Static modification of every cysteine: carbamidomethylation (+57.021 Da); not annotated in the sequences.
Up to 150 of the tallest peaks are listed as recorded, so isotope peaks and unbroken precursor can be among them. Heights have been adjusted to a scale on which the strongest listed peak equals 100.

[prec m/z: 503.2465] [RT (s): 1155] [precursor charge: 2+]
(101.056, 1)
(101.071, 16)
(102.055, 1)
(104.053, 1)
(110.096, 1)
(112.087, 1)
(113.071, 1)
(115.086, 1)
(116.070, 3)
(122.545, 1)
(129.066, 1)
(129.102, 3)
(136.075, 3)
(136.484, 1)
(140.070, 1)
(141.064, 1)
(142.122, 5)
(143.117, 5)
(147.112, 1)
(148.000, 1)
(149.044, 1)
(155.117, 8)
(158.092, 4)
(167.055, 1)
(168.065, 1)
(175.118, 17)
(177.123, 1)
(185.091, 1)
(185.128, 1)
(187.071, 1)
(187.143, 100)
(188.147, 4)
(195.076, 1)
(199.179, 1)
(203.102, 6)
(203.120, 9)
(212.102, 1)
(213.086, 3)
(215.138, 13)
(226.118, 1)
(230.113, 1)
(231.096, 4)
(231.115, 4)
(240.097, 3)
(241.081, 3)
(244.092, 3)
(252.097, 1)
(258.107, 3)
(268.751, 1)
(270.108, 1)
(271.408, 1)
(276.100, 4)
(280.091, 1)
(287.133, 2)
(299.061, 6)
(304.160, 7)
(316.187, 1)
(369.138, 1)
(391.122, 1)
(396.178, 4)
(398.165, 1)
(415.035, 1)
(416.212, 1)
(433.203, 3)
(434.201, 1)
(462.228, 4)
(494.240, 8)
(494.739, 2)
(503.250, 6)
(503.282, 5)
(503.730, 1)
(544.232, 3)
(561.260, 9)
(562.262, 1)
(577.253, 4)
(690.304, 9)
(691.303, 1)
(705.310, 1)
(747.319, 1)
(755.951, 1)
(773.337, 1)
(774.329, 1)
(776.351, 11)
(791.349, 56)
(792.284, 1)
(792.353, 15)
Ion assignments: 101.071 immonium Q, 102.055 immonium E, 112.087 immonium R-NH3, 158.092 y1-NH3, 175.118 y1, 187.143 a2, 188.147 a2 13C, 203.102 int. TE-CO, 213.086 int. TE-H2O, 215.138 b2, 230.113 int. EQ-CO, 231.096 int. TE, 240.097 int. EQ-H2O, 258.107 int. EQ, 287.133 y2-NH3, 304.160 y2, 316.187 b3, 396.178 y6^2, 433.203 y3, 494.240 precursor-H2O^2, 494.739 precursor-H2O^2 13C, 544.232 y4-NH3, 561.260 y4, 562.262 y4 13C, 690.304 y5, 691.303 y5 13C, 773.337 y6-H2O, 774.329 y6-NH3, 791.349 y6, 792.353 y6 13C
Suggested sequence: TITEQEER - 99%
Monoisotopic mass: 1004.4775 Da
Error: +1.0 ppm
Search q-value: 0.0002
From protein: Major antigen (Bma-lfi-1.2, A0A4E9EQ38)

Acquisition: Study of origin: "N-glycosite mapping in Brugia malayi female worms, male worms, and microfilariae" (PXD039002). The material is from Brugia malayi. Recorded for this sample: material: whole worms; time: adult female; treatment: PNGase F deglycosylation in 18O water; extract: total tryptic peptides (no enrichment). The proteins were cleaved with trypsin. The instrument was Q Exactive, and the fragmentation method was HCD.